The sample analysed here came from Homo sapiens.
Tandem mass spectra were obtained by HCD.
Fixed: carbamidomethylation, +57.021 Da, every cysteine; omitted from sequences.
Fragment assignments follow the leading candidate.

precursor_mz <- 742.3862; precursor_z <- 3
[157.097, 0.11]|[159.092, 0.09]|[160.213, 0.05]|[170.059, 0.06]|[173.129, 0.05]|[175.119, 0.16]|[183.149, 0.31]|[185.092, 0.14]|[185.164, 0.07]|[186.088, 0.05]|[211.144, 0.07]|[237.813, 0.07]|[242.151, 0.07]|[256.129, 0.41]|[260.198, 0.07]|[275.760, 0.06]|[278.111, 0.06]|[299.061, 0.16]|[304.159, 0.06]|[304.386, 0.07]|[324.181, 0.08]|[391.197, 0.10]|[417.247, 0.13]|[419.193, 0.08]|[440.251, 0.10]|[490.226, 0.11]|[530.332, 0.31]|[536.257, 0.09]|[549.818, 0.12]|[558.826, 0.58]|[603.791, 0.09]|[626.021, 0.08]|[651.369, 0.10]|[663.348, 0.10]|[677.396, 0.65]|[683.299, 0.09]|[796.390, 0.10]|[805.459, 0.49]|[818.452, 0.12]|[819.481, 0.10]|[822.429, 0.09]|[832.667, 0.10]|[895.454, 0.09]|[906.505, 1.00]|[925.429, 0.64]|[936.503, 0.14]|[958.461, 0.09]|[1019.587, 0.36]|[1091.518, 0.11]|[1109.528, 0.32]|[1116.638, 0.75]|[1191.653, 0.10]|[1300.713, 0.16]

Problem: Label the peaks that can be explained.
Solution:
175.119  y1 +R
304.159  y2 +E
417.247  y3 +L
530.332  y4 +I
677.396  y5 +F
805.459  y6 +Q
906.505  y7 +T
1019.587  y8 +L
1116.638  y9 +P
558.826  y9++
1300.713  y11 +PS
391.197  b3 +FDK
683.299  b5 +YE
796.390  b6 +L
925.429  b7 +E
1109.528  b9 +PS
603.791  b10++ +P
549.818  y9-H2O++
536.257  b4-H2O
1091.518  b9-H2O
157.097  int PS-CO
183.149  int PL-CO
185.092  int PS
211.144  int PL
440.251  int PLTQ

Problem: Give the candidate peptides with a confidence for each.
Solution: FDKYELEPSPLTQFILER (prob. 0.99)